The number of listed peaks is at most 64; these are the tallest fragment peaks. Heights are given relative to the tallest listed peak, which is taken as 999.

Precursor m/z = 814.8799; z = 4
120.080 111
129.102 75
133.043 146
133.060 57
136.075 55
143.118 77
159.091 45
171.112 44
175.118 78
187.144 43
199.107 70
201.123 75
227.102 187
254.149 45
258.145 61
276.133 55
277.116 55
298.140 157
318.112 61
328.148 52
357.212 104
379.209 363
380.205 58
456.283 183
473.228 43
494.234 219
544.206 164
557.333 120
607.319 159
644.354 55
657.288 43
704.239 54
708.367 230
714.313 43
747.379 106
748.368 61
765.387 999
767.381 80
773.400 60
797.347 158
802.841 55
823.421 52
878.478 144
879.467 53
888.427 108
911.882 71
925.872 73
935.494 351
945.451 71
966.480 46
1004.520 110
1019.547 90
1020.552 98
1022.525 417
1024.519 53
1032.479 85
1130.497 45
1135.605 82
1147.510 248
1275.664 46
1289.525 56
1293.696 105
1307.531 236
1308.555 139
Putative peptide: KEVVTSEDGSDC(cam)PEAMDLGTLSGIGTLDGFR [99%]
Theoretical neutral mass: 3255.4911 Da
Precursor mass error: -0.2 ppm
Bonds covered: 23 of 30
Protein match: Fibrinogen alpha chain (FGA, P02671)
Organism: Homo sapiens
Precursor neutral mass: 3255.490 Da
Termini: one end was not made by the enzyme
Marked peaks:
- 120.080: immonium F
- 133.043: immonium C(cam)
- 143.118: int(LG-CO)
- 171.112: int(LG)
- 175.118: y1+
- 199.107: int(PE-CO)
- 201.123: int(VT)
- 227.102: int(PE)
- 258.145: b2+
- 298.140: int(PEA)
- 318.112: int(AMD)
- 357.212: b3+
- 379.209: y3+
- 456.283: b4+
- 473.228: b9++
- 494.234: y4+
- 544.206: int(PEAMD)
- 557.333: b5+
- 607.319: y5+
- 644.354: b6+
- 657.288: int(PEAMDL)
- 708.367: y6+
- 747.379: y7-H2O+
- 748.368: y7-NH3+
- 765.387: y7+
- 773.400: b7+
- 802.841: b15++
- 878.478: y8+
- 888.427: b8+
- 925.872: b17++
- 935.494: y9+
- 945.451: b9+
- 966.480: y19-H2O++
- 1004.520: y10-H2O+
- 1022.525: y10+
- 1032.479: b10+
- 1130.497: b11-NH3+
- 1135.605: y11+
- 1147.510: b11+
- 1275.664: y13-H2O+
- 1289.525: b12-H2O+
- 1307.531: b12+

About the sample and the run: Organism: Homo sapiens. Experimental condition: material: L-PRF conditioned medium; extract: conditioned medium, 3 kDa ultrafiltration. Digested with trypsin. Mass spectrometer LTQ Orbitrap Elite, fragmentation HCD.